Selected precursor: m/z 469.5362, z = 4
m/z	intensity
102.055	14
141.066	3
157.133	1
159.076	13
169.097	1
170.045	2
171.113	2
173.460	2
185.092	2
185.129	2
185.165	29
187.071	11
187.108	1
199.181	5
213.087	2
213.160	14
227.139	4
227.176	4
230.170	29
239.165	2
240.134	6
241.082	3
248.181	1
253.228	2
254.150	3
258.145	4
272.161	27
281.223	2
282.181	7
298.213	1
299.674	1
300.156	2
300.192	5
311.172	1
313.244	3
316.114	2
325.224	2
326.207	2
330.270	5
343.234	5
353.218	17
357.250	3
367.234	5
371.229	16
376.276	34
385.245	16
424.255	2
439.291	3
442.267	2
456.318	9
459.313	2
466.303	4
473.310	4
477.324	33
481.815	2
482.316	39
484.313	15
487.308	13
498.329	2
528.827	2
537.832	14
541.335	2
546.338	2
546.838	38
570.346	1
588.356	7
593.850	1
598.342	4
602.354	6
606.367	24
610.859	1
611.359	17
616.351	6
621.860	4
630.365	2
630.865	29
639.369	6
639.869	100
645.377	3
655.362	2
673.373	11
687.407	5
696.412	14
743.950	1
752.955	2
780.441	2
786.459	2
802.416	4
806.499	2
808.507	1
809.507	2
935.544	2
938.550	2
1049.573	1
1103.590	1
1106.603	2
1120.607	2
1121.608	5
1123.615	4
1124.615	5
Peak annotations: {"376.276": "y1 +K[TMT6plex]", "477.324": "y2 +T", "239.165": "y2 2+", "606.367": "y3 +E", "482.316": "y4 2+ +K[TMT6plex]", "546.838": "y5 2+ +E", "611.359": "y6 2+ +E", "639.869": "y7 2+ +G", "696.412": "y8 2+ +I", "752.955": "y9 2+ +L", "213.160": "b2 +LV", "300.192": "b3 +S", "371.229": "b4 +A", "484.313": "b5 +L", "459.313": "y2-H2O", "588.356": "y3-H2O", "473.310": "y4-H2O 2+", "537.832": "y5-H2O 2+", "602.354": "y6-H2O 2+", "630.865": "y7-H2O 2+", "687.407": "y8-H2O 2+", "743.950": "y9-H2O 2+", "282.181": "b3-H2O", "353.218": "b4-H2O", "466.303": "b5-H2O", "185.165": "a2", "343.234": "a4", "456.318": "a5", "141.066": "int. SA-H2O", "157.133": "int. AL-CO", "159.076": "int. SA", "169.097": "int. VS-H2O", "171.113": "int. IG", "185.129": "int. AL", "187.071": "int. GE", "187.108": "int. VS", "199.181": "int. LI-CO", "227.176": "int. LI", "240.134": "int. VSA-H2O", "254.150": "int. SAL-H2O", "258.145": "int. VSA", "272.161": "int. SAL", "298.213": "int. ALI", "300.156": "int. IGE", "316.114": "int. GEE", "385.245": "int. SALI", "487.308": "int. EK[TMT6plex]", "598.342": "int. EEK[TMT6plex]-H2O", "616.351": "int. EEK[TMT6plex]", "673.373": "int. GEEK[TMT6plex]", "102.055": "Imm-E", "230.170": "tag ion"}
Best candidate: LVSALIGEEK[TMT6plex]ETK[TMT6plex]
Match confidence: 99%
Chemical formula: C78[13C]8H149N17[15N]2O26; Mass error: +1.4 ppm; Intensity explained: 85%; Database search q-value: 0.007; Source protein: A-kinase anchor protein 4 (AKAP4, Q5JQC9); Protein positions: 430-442; Species: Homo sapiens

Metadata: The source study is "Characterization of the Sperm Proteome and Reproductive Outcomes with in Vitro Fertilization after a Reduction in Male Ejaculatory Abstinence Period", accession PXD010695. The sample was prepared from Homo sapiens. Recorded for this sample: material: sperm from semen; clinical group: normal. The proteins underwent trypsin digestion. The spectra come from Orbitrap Fusion, and fragmentation was by HCD.